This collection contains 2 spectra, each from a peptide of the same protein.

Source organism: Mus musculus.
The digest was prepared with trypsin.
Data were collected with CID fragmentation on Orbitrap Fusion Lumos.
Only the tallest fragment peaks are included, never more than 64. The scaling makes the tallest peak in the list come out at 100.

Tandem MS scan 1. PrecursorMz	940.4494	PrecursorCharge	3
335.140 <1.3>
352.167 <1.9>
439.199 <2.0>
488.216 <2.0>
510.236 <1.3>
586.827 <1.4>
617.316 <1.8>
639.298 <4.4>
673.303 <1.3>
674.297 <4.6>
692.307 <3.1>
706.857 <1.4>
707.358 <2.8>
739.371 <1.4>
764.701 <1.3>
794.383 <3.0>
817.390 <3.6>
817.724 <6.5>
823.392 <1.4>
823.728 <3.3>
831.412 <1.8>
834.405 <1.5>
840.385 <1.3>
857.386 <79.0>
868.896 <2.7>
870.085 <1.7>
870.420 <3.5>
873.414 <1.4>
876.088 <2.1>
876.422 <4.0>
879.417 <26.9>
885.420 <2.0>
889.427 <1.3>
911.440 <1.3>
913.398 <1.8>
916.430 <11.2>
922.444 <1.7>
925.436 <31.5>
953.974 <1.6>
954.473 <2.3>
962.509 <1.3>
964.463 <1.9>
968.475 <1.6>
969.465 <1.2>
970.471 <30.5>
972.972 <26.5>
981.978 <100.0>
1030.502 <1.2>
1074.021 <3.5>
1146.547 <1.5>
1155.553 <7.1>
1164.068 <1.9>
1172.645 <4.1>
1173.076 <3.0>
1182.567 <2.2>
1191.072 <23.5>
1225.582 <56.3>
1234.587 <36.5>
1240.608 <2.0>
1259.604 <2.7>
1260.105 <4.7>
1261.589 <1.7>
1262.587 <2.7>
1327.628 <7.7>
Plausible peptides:
1. SVDPGEDNVTEQTNHIIIPSYASWF	confident
Annotated peaks: 352.167: y2, 439.199: y3, 510.236: y4, 673.303: y5, 857.386: y7, 970.471: y8, 953.974: y16²⁺, 1182.567: y20²⁺, 1259.604: y22²⁺, 911.440: y24³⁺, 913.398: b9, 868.896: b16²⁺, 925.436: b17²⁺, 981.978: b18²⁺, 1030.502: b19²⁺, 1074.021: b20²⁺, 1155.553: b21²⁺, 1191.072: b22²⁺, 1234.587: b23²⁺, 1327.628: b24²⁺, 916.430: b17-H2O²⁺, 972.972: b18-H2O²⁺, 1146.547: b21-H2O²⁺, 1225.582: b23-H2O²⁺, 692.307: int(PSYASW), 954.473: y16²⁺ 13C, 1260.105: y22²⁺ 13C

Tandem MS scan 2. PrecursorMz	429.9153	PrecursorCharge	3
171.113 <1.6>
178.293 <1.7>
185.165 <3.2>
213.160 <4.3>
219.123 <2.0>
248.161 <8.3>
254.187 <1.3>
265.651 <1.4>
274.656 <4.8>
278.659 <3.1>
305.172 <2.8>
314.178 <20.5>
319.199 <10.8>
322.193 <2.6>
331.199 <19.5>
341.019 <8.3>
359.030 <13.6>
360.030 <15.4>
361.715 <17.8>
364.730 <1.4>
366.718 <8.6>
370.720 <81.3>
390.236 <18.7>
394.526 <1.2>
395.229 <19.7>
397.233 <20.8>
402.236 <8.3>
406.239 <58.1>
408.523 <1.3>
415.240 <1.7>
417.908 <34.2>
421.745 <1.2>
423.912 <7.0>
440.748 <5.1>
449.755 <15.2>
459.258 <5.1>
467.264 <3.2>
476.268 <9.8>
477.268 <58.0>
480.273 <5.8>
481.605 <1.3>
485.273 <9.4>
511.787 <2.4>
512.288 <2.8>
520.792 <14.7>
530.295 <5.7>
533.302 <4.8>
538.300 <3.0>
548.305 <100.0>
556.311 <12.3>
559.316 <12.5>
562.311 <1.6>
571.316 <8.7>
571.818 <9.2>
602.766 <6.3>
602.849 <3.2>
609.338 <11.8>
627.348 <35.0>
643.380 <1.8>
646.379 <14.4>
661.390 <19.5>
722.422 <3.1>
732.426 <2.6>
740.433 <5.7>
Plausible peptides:
1. VATAAAAALASAATK	confident
Annotated peaks: 248.161: y2, 319.199: y3, 390.236: y4, 477.268: y5, 548.305: y6, 274.656: y6²⁺, 661.390: y7, 331.199: y7²⁺, 732.426: y8, 366.718: y8²⁺, 402.236: y9²⁺, 559.316: y13²⁺, 171.113: b2, 485.273: b6, 556.311: b7, 627.348: b8, 740.433: b9, 459.258: y5-H2O, 530.295: y6-H2O, 265.651: y6-H2O²⁺, 643.380: y7-H2O, 322.193: y7-H2O²⁺, 467.264: b6-H2O, 538.300: b7-H2O, 609.338: b8-H2O, 722.422: b9-H2O, 423.912: parent-H2O³⁺

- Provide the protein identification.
  SWI/SNF complex subunit SMARCC1 (Smarcc1, P97496).

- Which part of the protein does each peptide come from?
  SVDPGEDNVTEQTNHIIIPSYASWF (433-457), VATAAAAALASAATK (865-879).

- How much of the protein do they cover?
  covered=40; length=1104 residues; coverage=4%